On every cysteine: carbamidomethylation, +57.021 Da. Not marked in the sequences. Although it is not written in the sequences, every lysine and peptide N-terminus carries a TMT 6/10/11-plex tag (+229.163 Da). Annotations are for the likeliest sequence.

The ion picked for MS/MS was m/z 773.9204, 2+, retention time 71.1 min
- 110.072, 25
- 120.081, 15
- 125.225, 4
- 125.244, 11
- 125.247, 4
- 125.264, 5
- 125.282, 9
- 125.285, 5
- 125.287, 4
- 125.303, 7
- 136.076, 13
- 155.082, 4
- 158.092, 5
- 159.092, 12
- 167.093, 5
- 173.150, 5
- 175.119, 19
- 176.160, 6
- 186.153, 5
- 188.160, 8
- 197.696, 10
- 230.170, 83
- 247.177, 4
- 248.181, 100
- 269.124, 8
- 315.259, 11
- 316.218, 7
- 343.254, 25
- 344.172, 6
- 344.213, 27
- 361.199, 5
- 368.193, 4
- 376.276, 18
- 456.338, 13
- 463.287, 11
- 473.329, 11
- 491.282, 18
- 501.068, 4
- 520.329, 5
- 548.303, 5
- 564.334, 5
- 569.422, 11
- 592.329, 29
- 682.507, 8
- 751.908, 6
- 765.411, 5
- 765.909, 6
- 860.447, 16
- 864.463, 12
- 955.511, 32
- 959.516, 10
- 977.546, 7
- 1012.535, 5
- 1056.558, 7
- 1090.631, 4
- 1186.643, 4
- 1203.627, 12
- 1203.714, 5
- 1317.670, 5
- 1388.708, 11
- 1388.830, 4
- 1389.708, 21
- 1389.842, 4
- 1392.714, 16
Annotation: cleaved tag at 230.17, y8 at 955.51, b3 at 592.33, b1 at 344.21, y1 at 175.12, b2 at 491.28, b6 at 860.45, imm(F) at 120.08, imm(W) at 159.09, y10 at 1203.63, a2 at 463.29, b7 at 959.52, internal-PGN at 269.12, y9 at 1056.56, a1 at 316.22, p-NH3^2 isotope at 765.91, y2-NH3 at 344.17, p-NH3^2 at 765.41, y1-NH3 at 158.09, a3 at 564.33, y2 at 361.20, b9 at 1186.64, internal-PGNV at 368.19
Putative peptide: NFTPGNVLNWR
Est. probability: 99%
Not ruled out: none
PTMs: only the fixed ones
Molecular formula: C68[13C]4H108N19[15N]O18
Mass error: +0.5 ppm
Taxon: Gadus morhua
Neutral mass: 1545.826 Da

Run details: In terms of species, the sample is from Gadus morhua. Conditions of this sample: material: liver. Enzyme used for proteolysis: trypsin. Peptides were fragmented with HCD and the spectra were recorded on Q Exactive.